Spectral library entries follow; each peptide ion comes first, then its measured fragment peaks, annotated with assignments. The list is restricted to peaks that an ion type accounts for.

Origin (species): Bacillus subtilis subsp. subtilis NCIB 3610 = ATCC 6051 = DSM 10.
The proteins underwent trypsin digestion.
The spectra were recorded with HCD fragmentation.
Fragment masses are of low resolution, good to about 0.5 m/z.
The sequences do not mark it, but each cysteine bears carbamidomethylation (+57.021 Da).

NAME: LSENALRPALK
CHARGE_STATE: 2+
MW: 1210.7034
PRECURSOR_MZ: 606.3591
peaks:
201.04 (34) [b2], 260.19 (30) [y2], 312.16 (22) [b3-H2O], 331.16 (19) [y3], 428.25 (70) [y4],
429.18 (10) [y4 13C], 441.92 (32) [y8^2+], 506.59 (53) [y9^2+], 515.19 (22) [b5], 549.85 (100) [y10^2+],
567.28 (13) [y5-NH3], 584.18 (61) [y5], 585.36 (12) [y5 13C], 697.34 (68) [y6], 698.33 (19) [y6 13C],
768.41 (58) [y7], 769.45 (18) [y7 13C], 784.37 (32) [b7], 882.55 (95) [y8], 883.53 (34) [y8 13C],
935.42 (9) [b9-NH3], 952.46 (34) [b9], 953.47 (15) [b9 13C], 993.54 (12) [y9-H2O], 994.47 (13) [y9-NH3],
1011.63 (78) [y9], 1012.69 (26) [y9 13C], 1037.53 (22) [a10], 1065.52 (35) [b10], 1066.69 (19) [b10 13C],
1081.53 (18) [y10-NH3], 1082.53 (9) [y10-NH3 13C], 1098.65 (75) [y10], 1099.66 (27) [y10 13C]
Match confidence: near certain

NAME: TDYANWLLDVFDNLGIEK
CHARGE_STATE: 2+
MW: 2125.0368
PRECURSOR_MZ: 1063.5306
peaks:
217.09 (52) [b2], 276.10 (49) [y2], 372.14 (33) [y3-NH3], 380.23 (85) [b3], 389.20 (42) [y3],
446.16 (86) [y4], 451.15 (40) [b4], 548.16 (46) [b5-NH3], 565.18 (42) [b5], 673.33 (71) [y6],
674.39 (37) [y6 13C], 734.24 (57) [b6-NH3], 751.21 (39) [b6], 771.24 (30) [y7-NH3], 788.23 (42) [y7],
935.42 (100) [y8], 936.45 (54) [y8 13C], 1034.32 (41) [y9], 1149.42 (92) [y10]
Match confidence: near certain

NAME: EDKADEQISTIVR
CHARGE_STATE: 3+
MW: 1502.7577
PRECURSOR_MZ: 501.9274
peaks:
274.21 (25) [y2], 387.32 (40) [y3], 427.13 (17) [b4-NH3], 456.20 (38) [b8-H2O^2+], 488.20 (41) [y4],
575.22 (100) [y5], 688.19 (56) [b6]
Match confidence: near certain

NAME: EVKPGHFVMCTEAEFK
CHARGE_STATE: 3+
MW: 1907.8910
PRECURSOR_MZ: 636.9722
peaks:
201.13 (78) [a2], 211.13 (13) [b2-H2O], 229.12 (13) [b2], 276.12 (14) [y2-H2O], 294.19 (86) [y2],
324.69 (21) [b6^2+], 398.28 (13) [b7^2+], 405.14 (21) [y3-H2O], 423.17 (22) [y3], 493.21 (17) [b5-H2O],
494.21 (45) [y4], 504.44 (17) [b9-H2O^2+], 508.13 (15) [y8^2+], 623.23 (26) [y5], 648.27 (20) [b6],
699.52 (16) [b12-H2O^2+ or y11^2+], 724.48 (55) [y6], 777.12 (100) [y13^2+], 841.11 (37) [y14^2+], 884.29 (67) [y7],
885.34 (22) [y7 13C], 1015.42 (91) [y8], 1016.42 (35) [y8 13C], 1114.40 (38) [y9], 1115.55 (24) [y9 13C]
Match confidence: near certain